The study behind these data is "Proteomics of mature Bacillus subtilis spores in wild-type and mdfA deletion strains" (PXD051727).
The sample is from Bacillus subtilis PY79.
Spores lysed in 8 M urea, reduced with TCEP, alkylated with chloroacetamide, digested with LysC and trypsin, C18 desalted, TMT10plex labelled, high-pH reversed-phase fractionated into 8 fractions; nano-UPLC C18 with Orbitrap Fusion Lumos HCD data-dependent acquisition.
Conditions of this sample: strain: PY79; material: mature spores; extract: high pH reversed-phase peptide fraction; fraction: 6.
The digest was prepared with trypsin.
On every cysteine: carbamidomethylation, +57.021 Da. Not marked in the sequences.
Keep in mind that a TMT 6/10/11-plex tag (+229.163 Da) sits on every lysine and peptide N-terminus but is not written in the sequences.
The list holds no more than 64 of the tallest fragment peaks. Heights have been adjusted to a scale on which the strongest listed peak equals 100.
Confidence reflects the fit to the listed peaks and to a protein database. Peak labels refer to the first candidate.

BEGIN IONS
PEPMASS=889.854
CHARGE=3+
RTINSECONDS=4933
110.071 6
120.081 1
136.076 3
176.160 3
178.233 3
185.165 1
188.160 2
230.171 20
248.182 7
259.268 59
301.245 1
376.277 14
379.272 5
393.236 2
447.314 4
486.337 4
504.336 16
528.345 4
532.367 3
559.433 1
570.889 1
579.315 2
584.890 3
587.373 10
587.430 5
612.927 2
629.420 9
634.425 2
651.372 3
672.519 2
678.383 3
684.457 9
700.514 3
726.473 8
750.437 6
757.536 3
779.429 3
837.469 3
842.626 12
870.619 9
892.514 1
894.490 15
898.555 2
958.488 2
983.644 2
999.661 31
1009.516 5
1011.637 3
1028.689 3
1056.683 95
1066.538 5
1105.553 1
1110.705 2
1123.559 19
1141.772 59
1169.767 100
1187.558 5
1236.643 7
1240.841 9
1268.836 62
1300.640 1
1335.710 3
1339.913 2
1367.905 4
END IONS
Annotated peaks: {"y1": 376.277, "y2": 447.314, "y3": 504.336, "y4": 651.372, "y7": 958.488, "y10": 1187.558, "y11": 1300.640, "b1": 587.430, "b2": 700.514, "b3": 757.536, "b3^2": 379.272, "b4": 870.619, "b5": 999.661, "b6": 1056.683, "b7": 1169.767, "b8": 1268.836, "b9": 1367.905, "b9^2": 684.457, "y4-CH4SO": 587.373, "y5-CH4SO": 750.437, "y6-CH4SO": 837.469, "y7-CH4SO": 894.490, "y8-CH4SO": 1009.516, "y9-CH4SO": 1066.538, "y10-CH4SO": 1123.559, "y11-CH4SO": 1236.643, "y12-CH4SO": 1335.710, "a1": 559.433, "a2": 672.519, "a4": 842.626, "a6": 1028.689, "a7": 1141.772, "a8": 1240.841, "a9": 1339.913, "Imm-Y": 136.076, "cleaved tag": 230.171}
Best hit: KLGIEGLVVIGGDGSYM[Oxidation]GAK
P(correct): 99%
Modifications: oxidation on M17; Chemical formula: C111[13C]12H206N25[15N]3O34S; Intensity explained: 80%; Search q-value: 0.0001; From protein: ATP-dependent 6-phosphofructokinase (pfkA, O34529); Protein positions: 91-110; Protein's organism: Bacillus subtilis; Precursor neutral mass: 2666.540 Da; Order not fixed by the main ion series: G11-D13, G14-Y16